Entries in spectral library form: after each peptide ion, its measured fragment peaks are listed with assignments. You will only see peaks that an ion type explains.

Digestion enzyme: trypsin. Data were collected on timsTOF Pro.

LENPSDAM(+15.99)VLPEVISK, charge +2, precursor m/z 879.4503
(347.23 7) [y3]  (414.16 3) [internal-NPSD]  (446.29 2) [y4]  (541.26 7) [b5]  (656.29 3) [b6]
(672.39 27) [y6]  (727.32 11) [b7]  (749.88 3) [y14-17^2]  (785.47 33) [y7]  (847.44 7) [precursor-64^2]
(857.34 2) [b8-17]  (874.36 11) [b8]  (884.53 10) [y8]  (956.40 3) [b9-17]  (973.42 8) [b9]
(1031.58 12) [y9]  (1069.46 2) [b10-17]  (1086.50 24) [b10]  (1217.64 8) [y11]  (1304.67 10) [y12]
(1312.59 4) [b12]  (1383.68 18) [y13-18]  (1394.64 2) [b13-17]  (1401.73 90) [y13]  (1497.75 7) [y14-18]
(1515.75 60) [y14]  (1757.89 100) [precursor]
Estimated confidence: 99%